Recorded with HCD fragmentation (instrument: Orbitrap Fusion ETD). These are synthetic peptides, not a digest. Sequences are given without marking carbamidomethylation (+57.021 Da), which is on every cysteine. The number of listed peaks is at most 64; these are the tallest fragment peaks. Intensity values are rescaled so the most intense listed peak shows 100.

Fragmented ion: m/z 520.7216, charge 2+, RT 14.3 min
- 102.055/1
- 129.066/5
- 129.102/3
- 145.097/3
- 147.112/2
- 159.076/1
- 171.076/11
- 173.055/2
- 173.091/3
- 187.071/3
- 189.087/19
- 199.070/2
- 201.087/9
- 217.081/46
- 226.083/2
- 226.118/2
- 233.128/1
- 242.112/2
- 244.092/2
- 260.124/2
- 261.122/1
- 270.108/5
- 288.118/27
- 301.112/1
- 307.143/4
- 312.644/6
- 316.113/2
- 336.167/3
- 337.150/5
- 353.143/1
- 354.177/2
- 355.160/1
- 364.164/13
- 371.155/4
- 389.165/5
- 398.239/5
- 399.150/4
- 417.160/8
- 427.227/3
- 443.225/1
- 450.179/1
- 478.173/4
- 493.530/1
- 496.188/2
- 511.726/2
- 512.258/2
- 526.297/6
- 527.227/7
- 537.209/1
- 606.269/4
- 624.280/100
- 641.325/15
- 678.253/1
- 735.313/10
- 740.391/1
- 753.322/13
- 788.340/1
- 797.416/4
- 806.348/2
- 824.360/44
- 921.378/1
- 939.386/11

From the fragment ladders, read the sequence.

Taking the precursor at m/z 520.7216 with its charge of 2+, we get a neutral mass of 1039.429 Da.

With water plus a proton (19.018) as the starting point, the y ladder from the C-terminus reads:
y1 147.112: +128.094 = K
y2 307.143: +160.031 = C(+57.02)
y3 364.164: +57.021 = G
y4 527.227: +163.063 = Y
y5 624.280: +97.053 = P
y6 753.322: +129.042 = E
y7 824.360: +71.038 = A
y8 939.386: +115.026 = D
Between the last y ion and the whole peptide (MH+): 101.05 = T

Here is the b series, read from the N-terminus and starting from a proton (1.007):
b2 217.081: +216.074 = perhaps D + T, or E + S (order unknown)
b3 288.118: +71.037 = A
b4 417.160: +129.042 = E

Peptide: TDAEPYGCK | calculated mass: 1039.428 Da.

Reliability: 99%
Peak assignments: 624.280 y5+; 217.081 b2+; 824.360 y7+; 288.118 b3+; 189.087 a2+; 753.322 y6+; 364.164 y3+; 939.386 y8+; 735.313 y6-H2O+; 201.087 int. AE; 417.160 b4+; 527.227 y4+; 312.644 y5++; 270.108 b3-H2O+; 389.165 a4+; 307.143 y2+; 478.173 int. PYGC; 399.150 b4-H2O+; 129.102 y1-H2O+; 173.091 int. AE-CO; 187.071 int. DA; 316.113 int. DAE; 147.112 y1+; 199.070 b2-H2O+; 260.124 a3+; 806.348 y7-H2O+; 159.076 int. DA-CO; 102.055 imm(E); 261.122 int. PY; 233.128 int. PY-CO; 921.378 y8-H2O+